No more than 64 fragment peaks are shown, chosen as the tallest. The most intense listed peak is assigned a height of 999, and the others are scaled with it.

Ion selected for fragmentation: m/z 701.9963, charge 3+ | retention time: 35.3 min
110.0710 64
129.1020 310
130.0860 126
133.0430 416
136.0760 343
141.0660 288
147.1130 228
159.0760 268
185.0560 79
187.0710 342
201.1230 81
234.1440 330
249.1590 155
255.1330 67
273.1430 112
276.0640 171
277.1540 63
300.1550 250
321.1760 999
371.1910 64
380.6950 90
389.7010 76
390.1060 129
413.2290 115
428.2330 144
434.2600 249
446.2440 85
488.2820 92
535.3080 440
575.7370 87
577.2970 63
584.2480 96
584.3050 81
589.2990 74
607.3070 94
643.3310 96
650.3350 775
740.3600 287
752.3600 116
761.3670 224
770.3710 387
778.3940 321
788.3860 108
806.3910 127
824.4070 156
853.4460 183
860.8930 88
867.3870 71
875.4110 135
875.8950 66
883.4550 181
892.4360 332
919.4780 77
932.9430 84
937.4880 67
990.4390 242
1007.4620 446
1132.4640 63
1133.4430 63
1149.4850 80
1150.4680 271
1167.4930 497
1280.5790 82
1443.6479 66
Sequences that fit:
* ADLAK(+162.05)YIC(+57.02)DNQDTISSK (prob. 90%)
Modified residues: a hexose on K5 and carbamidomethylation on C8 | Elemental formula: C87H142N22O36S | Share of listed intensity explained: 75% | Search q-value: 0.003 | Taxon: Bos taurus | Observed mass: 2102.967 Da
Explained peaks:
| m/z | ion |
|---|---|
| 147.1130 | y1 |
| 234.1440 | y2 |
| 321.1760 | y3 |
| 434.2600 | y4 |
| 535.3080 | y5 |
| 650.3350 | y6 |
| 778.3940 | y7 |
| 389.7010 | y7^2 |
| 892.4360 | y8 |
| 1007.4620 | y9 |
| 1167.4930 | y10 |
| 584.2480 | y10^2 |
| 1280.5790 | y11 |
| 1443.6479 | y12 |
| 187.0710 | b2 |
| 300.1550 | b3 |
| 371.1910 | b4 |
| 824.4070 | b6 |
| 937.4880 | b7 |
| 129.1020 | y1-H2O |
| 130.0860 | y1-NH3 |
| 761.3670 | y7-NH3 |
| 380.6950 | y7-H2O^2 |
| 875.4110 | y8-NH3 |
| 990.4390 | y9-NH3 |
| 1149.4850 | y10-H2O |
| 1150.4680 | y10-NH3 |
| 575.7370 | y10-NH3^2 |
| 643.3310 | b5-H2O |
| 806.3910 | b6-H2O |
| 919.4780 | b7-H2O |
| 159.0760 | a2 |
| 201.1230 | IS internal |
| 249.1590 | YI-CO internal |
| 276.0640 | C(+57.02)D internal |
| 277.1540 | YI internal |
| 390.1060 | C(+57.02)DN internal |
| 133.0430 | immonium C(cam) |
| 136.0760 | immonium Y |

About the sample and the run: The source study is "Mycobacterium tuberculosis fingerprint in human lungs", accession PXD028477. The study covers Homo sapiens and Mycobacterium tuberculosis H37Rv. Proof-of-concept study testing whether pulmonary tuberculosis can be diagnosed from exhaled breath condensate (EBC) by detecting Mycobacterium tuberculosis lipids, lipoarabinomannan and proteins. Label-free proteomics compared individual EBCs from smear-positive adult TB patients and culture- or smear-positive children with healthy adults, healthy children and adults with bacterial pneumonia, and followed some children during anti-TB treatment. Experimental condition: material: exhaled breath condensate; extract: total protein, trypsin digest. Cleaved with trypsin. Instrument: Q Exactive HF-X.